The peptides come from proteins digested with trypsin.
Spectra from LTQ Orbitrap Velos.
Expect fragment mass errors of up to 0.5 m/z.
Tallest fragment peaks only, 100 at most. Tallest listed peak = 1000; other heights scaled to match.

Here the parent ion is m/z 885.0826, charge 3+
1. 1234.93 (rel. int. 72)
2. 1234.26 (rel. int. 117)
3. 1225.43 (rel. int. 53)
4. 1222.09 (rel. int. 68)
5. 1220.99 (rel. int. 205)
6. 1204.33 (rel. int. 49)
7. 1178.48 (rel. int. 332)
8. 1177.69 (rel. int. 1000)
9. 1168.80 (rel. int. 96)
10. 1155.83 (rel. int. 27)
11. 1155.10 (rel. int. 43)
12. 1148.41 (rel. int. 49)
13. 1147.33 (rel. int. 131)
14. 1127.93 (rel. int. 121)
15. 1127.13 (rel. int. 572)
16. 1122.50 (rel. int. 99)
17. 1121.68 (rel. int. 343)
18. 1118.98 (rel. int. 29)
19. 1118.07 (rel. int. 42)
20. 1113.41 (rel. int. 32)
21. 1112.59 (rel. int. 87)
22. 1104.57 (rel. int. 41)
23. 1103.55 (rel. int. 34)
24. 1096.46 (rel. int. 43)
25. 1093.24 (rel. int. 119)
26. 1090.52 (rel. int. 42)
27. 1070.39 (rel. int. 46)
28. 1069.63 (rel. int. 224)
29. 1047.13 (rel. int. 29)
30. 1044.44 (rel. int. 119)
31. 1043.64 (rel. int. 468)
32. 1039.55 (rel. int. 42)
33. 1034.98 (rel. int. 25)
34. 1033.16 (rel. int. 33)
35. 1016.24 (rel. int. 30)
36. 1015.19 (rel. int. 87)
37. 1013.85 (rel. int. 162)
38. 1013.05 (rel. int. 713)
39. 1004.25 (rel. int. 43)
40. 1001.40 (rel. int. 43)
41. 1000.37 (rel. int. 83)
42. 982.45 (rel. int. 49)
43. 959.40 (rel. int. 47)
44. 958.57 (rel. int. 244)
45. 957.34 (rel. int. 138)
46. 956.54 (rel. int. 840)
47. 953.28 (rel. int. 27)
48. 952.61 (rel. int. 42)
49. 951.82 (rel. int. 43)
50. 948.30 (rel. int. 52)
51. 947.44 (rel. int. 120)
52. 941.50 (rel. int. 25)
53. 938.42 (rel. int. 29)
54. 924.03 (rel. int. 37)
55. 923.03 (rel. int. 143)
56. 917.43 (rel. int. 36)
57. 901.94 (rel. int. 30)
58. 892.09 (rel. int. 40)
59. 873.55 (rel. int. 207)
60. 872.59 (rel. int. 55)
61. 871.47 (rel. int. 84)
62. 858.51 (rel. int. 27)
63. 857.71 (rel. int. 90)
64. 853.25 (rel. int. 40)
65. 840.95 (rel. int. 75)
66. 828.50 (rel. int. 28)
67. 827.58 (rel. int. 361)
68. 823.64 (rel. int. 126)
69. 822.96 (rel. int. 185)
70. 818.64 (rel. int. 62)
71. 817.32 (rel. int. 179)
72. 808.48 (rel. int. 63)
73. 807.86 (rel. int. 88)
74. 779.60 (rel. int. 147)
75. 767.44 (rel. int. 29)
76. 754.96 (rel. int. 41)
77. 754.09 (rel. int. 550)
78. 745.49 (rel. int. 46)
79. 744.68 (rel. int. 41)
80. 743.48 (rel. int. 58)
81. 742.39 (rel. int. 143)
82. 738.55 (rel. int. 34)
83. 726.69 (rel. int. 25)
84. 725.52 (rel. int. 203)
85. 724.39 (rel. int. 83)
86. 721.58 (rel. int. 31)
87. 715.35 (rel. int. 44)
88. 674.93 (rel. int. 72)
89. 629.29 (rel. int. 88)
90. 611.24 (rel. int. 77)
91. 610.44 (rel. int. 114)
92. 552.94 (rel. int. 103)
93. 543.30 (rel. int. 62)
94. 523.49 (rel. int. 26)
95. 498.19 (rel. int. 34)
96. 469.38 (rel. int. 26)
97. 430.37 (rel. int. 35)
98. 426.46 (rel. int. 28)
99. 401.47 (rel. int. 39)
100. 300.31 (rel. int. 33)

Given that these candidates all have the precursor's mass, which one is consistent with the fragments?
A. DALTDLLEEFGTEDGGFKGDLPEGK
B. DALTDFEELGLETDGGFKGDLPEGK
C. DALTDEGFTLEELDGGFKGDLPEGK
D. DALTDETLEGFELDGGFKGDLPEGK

A fits best.

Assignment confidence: high
Peak identities: y22(2+) 1177.69, y18(2+) 956.54, y19(2+) 1013.05, y21(2+) 1127.13, y15(2+) 754.09, y16(2+) 827.58, y20(2+) 1069.63, y14(2+) 725.52, b7 742.39, y18-18(2+) 947.44, y23(2+) 1234.26, y12(2+) 610.44, y11(2+) 552.94, y22-18(2+) 1168.80, b6 629.29, b21(2+) 1112.59, b8 871.47, b9 1000.37, b7-18 724.39, y13(2+) 674.93, y5 543.30, b7+i 743.48, b8+i 872.59, b9-18 982.45, y7 715.35, b9+i 1001.40, y11 1104.57, y17(2+) 892.09, y4 430.37, b5-18 498.19